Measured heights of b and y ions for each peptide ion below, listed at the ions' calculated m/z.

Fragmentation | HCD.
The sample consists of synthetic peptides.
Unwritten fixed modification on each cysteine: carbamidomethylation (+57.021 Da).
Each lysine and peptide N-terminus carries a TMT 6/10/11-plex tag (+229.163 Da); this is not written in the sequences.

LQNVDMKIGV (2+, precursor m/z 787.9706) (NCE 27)
  343.254=3301 b1
  471.313=1899 b2
  585.356=700 b3
  644.378=5000 b7²⁺
  645.450=700 y4
  684.424=1400 b4
  700.920=10000 b8²⁺
  729.431=2900 b9²⁺
  776.490=7500 y5
  799.451=7002 b5
  891.517=1600 y6
  930.492=600 b6
  990.586=700 y7
  1104.628=800 y8
  1232.687=1500 y9

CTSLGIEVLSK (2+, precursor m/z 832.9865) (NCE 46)
  376.276=6299 y1
  390.201=7202 b1
  463.308=3999 y2
  491.249=4099 b2
  576.392=2100 y3
  578.281=7300 b3
  675.460=1000 y4
  691.365=3301 b4
  748.386=10000 b5
  804.503=700 y5
  861.470=2900 b6
  917.587=200 y6
  974.608=600 y7
  990.513=4099 b7
  1089.581=500 b8

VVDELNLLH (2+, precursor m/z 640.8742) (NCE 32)
  156.077=10000 y1
  269.161=2000 y2
  329.239=500 b1
  382.245=300 y3
  428.307=400 b2
  496.288=100 y4
  543.334=1400 b3
  609.372=200 y5
  672.377=2400 b4
  785.461=2000 b5
  899.504=6099 b6
  952.510=100 y8
  1012.588=5200 b7
  1125.672=3501 b8

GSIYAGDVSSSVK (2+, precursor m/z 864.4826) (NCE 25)
  287.192=1300 b1
  374.224=3000 b2
  376.276=8799 y1
  475.344=1801 y2
  487.308=6699 b3
  562.376=1801 y3
  649.408=2100 y4
  650.371=5298 b4
  721.408=4700 b5
  736.440=3999 y5
  778.430=1300 b6
  835.509=10000 y6
  893.457=9702 b7
  950.536=1000 y7
  992.525=2300 b8
  1007.557=4099 y8
  1078.594=3301 y9
  1166.589=700 b10
  1241.657=3401 y10
  1253.621=800 b11
  1352.690=1801 b12
  1354.742=900 y11
  1441.774=500 y12

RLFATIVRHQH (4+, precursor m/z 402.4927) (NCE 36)
  156.077=10000 y1
  193.639=1600 b1²⁺
  250.181=300 b2²⁺
  284.135=600 y2
  323.716=700 b3²⁺
  338.686=200 y5²⁺
  359.234=900 b4²⁺
  386.271=300 b1
  395.228=100 y6²⁺
  396.259=4099 b8³⁺
  409.758=3601 b5²⁺
  421.194=300 y3
  441.945=2200 b9³⁺
  445.751=300 y7²⁺
  466.300=3000 b6²⁺
  481.270=300 y8²⁺
  484.631=1200 b10³⁺
  515.834=2000 b7²⁺
  577.295=400 y4
  593.885=2500 b8²⁺
  662.414=300 b9²⁺
  676.364=500 y5
  717.461=200 b4
  789.448=100 y6
  818.509=600 b5
  931.593=500 b6
  1030.661=200 b7